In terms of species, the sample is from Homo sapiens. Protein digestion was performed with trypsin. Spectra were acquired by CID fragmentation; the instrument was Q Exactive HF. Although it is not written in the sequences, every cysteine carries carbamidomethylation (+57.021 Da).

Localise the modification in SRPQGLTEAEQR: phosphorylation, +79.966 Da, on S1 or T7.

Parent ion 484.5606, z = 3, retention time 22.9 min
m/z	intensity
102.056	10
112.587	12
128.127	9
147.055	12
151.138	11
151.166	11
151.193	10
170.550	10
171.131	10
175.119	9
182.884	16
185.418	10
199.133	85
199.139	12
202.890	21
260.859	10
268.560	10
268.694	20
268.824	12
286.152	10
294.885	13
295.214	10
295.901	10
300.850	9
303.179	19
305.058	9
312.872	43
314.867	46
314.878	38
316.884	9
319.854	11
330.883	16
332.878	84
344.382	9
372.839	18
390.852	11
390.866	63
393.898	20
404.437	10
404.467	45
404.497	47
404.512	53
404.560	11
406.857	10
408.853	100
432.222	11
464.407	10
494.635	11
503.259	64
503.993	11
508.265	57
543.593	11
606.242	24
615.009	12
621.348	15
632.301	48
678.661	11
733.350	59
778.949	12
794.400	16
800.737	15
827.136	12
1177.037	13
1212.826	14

The modification lies on S1, hence S(+79.97)RPQGLTEAEQR. b5 at 606.242 and y6 at 733.350 will fit S1 but will not fit T7.

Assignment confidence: 0.99
Explained peaks: 175.119 = y1, 303.179 = y2, 432.222 = y3, 503.259 = y4, 632.301 = y5, 733.350 = y6, 606.242 = b5, 286.152 = y2-17, 508.265 = b5-98, 621.348 = b6-98, 102.056 = Imm-E